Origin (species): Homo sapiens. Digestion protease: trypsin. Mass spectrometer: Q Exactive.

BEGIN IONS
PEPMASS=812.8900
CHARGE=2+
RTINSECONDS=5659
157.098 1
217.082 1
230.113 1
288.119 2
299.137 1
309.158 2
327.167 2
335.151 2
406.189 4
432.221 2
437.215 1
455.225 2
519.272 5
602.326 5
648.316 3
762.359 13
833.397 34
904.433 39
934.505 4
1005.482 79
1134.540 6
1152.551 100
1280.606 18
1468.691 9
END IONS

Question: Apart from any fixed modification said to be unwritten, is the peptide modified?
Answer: Yes. The peptide carries the following: carbamylation on the N-terminus and carbamidomethylation on C13.

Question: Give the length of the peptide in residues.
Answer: It contains 14 residues.

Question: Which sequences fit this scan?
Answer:
  (+43.01)-LSTQFTAANELAC(+57.02)R: good

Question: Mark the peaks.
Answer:
157.098: b1
230.113: TQ internal
327.167: b3-H2O
335.151: y2
406.189: y3
455.225: b4-H2O
519.272: y4
648.316: y5
762.359: y6
833.397: y7
904.433: y8
1005.482: y9
1134.540: y10-H2O
1152.551: y10
1280.606: y11
1468.691: y13

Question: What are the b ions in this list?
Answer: b1.

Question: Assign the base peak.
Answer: The peak at m/z 1152.551 belongs to y10, i.e. the last 10 residues (FTAANELACR), charge 1+.

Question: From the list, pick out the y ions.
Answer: y2, y3, y4, y5, y6, y7, y8, y9, y10, y11 and y13.

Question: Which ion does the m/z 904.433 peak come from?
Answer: Assignment for m/z 904.433: y8, i.e. the last 8 residues (AANELACR), charge 1+.